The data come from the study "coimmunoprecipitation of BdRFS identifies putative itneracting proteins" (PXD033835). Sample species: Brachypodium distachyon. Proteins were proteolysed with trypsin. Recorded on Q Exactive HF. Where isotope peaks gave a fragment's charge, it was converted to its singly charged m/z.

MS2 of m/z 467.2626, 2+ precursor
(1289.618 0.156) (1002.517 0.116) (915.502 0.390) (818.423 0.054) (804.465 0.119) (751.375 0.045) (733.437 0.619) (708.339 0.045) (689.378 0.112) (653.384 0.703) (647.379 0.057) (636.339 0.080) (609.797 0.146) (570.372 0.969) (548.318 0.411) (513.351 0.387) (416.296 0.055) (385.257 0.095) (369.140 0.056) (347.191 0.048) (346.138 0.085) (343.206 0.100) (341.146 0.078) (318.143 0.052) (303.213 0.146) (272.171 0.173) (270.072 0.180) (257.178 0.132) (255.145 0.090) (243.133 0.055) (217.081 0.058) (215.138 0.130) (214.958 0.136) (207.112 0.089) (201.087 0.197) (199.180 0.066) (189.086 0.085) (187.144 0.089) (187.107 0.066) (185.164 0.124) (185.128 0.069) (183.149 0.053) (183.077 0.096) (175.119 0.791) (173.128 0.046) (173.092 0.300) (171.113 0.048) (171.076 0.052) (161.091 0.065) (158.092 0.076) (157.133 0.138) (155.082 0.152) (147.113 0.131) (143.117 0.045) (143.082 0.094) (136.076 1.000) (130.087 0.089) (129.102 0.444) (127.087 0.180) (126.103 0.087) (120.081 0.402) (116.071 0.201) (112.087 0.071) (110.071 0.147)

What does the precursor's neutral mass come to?
Take the m/z, subtract 1.00728, multiply what remains by 2, and you get 932.511 Da.

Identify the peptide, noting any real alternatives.
* EAYGPIKR [99%]

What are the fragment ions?
136.076 is immonium Y, 570.372 is y5, 175.119 is y1, 733.437 is y6, 513.351 is y4, 173.092 is a2, 201.087 is b2, 127.087 is internal GP-CO, 155.082 is internal GP, 303.213 is y2, 257.178 is y4^2, 804.465 is y7, 183.077 is b2-H2O, 346.138 is b3-H2O, 158.092 is y1-NH3, 112.087 is immonium R-NH3, 416.296 is y3, 318.143 is internal YGP

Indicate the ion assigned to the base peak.
At m/z 136.076 the ion is immonium Y, which denotes the immonium ion of tyrosine.

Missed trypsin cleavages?
No cut occurred after K7, so the count is 1.

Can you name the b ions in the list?
b2.

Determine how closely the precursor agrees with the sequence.
Computed m/z 467.2613, giving +2.9 ppm error.